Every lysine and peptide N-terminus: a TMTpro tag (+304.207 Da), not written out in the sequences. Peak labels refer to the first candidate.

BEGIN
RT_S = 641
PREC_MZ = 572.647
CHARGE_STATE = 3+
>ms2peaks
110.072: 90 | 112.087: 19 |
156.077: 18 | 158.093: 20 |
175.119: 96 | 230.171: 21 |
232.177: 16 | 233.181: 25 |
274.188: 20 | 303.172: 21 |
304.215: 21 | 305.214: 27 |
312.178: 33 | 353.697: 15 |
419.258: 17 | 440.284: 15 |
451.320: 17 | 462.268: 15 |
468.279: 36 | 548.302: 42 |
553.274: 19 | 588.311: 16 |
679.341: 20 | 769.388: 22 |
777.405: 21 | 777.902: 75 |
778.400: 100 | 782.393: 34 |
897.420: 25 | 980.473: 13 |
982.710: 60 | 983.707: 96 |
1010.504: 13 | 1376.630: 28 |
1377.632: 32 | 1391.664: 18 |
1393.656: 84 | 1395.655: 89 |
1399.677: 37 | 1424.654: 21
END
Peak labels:
175.12: y1 +R
304.22: y2++ +K
419.26: b1 +N
548.30: b2 +E
679.34: b3 +M
980.47: b6 +TAE
158.09: y1-NH3
112.09: immonium R-NH3
305.21: tag ion
Interpretation: NEMTAEEKR (99%)
PTMs: only the fixed ones
Elemental formula: C59[13C]14H124N16[15N]4O24S
Monoisotopic mass: 1714.9169 Da
Bond coverage: 6 of 8
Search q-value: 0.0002
Precursor neutral mass: 1714.919 Da
Order not fixed by the main ion series: T4-E6

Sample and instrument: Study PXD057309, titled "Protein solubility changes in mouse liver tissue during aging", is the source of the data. Sample from Mus musculus. The sample: run type: fraction series; material: liver; fraction: 22. The proteins had been digested by trypsin. How were the spectra acquired? On Orbitrap Exploris 480, using HCD.